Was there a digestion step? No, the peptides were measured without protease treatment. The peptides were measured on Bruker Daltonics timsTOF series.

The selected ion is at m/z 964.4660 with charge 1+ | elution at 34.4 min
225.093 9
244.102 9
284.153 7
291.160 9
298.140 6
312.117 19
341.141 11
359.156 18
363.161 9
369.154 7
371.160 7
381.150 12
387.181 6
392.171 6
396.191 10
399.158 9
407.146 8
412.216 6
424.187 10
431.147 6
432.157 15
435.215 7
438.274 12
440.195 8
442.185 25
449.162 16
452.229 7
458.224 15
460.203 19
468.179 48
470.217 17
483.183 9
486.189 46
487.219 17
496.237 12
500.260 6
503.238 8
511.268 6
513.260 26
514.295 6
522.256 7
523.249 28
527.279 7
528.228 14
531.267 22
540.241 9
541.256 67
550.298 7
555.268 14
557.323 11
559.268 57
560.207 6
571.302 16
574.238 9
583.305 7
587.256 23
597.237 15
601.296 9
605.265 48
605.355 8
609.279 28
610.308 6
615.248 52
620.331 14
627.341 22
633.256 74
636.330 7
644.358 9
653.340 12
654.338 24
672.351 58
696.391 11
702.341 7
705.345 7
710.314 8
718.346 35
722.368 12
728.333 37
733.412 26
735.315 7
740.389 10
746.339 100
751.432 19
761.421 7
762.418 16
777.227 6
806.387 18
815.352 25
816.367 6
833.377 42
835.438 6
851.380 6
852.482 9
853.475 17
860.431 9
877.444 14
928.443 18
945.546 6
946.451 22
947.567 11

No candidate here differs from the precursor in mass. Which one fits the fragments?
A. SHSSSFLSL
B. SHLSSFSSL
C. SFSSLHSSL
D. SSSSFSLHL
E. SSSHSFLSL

A
Tally of matched b and y ions: 9 for A, 5 for B, 4 for C, 2 for D and 6 for E.

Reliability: confident, 99%
What each peak is: 653.340 y6, 740.389 y7 +S, 877.444 y8 +H, 225.093 b2 +SH, 312.117 b3 +S, 399.158 b4 +S, 486.189 b5 +S, 633.256 b6 +F, 746.339 b7 +L, 833.377 b8 +S, 722.368 y7-H2O, 381.150 b4-H2O, 468.179 b5-H2O, 615.248 b6-H2O, 728.333 b7-H2O, 815.352 b8-H2O, 371.160 a4, 605.265 a6, 718.346 a7, 946.451 parent-H2O, 435.215 internal-SSFL, 816.367 b8-H2O iso1